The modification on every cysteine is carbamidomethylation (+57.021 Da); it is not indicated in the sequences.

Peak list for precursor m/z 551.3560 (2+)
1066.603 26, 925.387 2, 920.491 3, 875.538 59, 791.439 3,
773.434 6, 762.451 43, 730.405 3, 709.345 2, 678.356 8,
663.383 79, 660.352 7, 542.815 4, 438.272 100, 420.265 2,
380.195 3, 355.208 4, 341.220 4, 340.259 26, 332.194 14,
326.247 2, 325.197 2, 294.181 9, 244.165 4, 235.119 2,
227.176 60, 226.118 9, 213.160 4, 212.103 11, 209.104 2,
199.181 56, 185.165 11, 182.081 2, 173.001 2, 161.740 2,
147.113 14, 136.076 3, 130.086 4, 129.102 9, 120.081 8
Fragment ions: 147.113 -> y1 +K, 244.165 -> y2 +P, 341.220 -> y3 +P, 438.272 -> y4 +P, 663.383 -> y6 +PQ, 332.194 -> y6++, 762.451 -> y7 +V, 875.538 -> y8 +I, 227.176 -> b2 +LL, 340.259 -> b3 +I, 129.102 -> y1-H2O, 130.086 -> y1-NH3, 199.181 -> a2, 185.165 -> internal IV-CO, 213.160 -> internal IV, 226.118 -> internal PQ, 326.247 -> internal LIV
Shortlist:
* LLIVPQPPPK | near certain, 99%
Calculated monoisotopic mass: 1100.6958 Da; Backbone bonds with an ion: 7 of 9; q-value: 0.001; Neutral mass: 1100.697 Da; Order taken from the database: P5-Q6

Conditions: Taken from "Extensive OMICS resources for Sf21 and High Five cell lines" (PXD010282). The study's record names Spodoptera frugiperda and Trichoplusia ni. Recorded for this sample: strain: High Five; material: cells; extract: tryptic peptides, high pH reversed-phase prefractionated; method: MaxQuant Andromeda peak list, HCD FTMS. Proteins were digested with trypsin. Fragment peaks have been charge-reduced to 1+ wherever their charge could be determined.